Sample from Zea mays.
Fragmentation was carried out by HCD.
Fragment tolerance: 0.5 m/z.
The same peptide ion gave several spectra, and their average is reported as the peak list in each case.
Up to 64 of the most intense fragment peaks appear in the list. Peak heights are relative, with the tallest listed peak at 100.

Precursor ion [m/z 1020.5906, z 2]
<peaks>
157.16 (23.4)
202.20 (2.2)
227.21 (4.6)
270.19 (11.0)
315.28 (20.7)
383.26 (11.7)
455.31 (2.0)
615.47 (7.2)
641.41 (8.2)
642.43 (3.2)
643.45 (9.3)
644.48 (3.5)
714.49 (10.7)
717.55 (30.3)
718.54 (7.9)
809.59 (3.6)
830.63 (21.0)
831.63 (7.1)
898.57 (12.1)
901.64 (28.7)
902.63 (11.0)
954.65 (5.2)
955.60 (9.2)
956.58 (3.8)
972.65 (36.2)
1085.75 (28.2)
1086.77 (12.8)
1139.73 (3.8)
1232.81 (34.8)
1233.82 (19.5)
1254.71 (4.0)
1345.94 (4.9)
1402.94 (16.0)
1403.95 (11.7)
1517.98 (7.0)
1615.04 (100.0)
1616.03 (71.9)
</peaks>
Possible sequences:
#1 LALQPDGLFLAAILGGETLK - 99%
Theoretical neutral mass: 2039.1667 Da
Share of listed intensity explained: 83%
Backbone bonds with an ion: 10 of 19
Matched peaks: 717.55 -> y7 | 830.63 -> y8 | 901.64 -> y9 | 972.65 -> y10 | 1085.75 -> y11 | 1232.81 -> y12 | 1345.94 -> y13 | 1402.94 -> y14 | 1517.98 -> y15 | 1615.04 -> y16 | 955.60 -> b9 | 1139.73 -> b11 | 954.65 -> y10-H2O | 157.16 -> a2 | 270.19 -> a3 | 718.54 -> y7 iso1 | 831.63 -> y8 iso1 | 902.63 -> y9 iso1 | 956.58 -> b9 iso1 | 1086.77 -> y11 iso1 | 1233.82 -> y12 iso1 | 1403.95 -> y14 iso1 | 1616.03 -> y16 iso1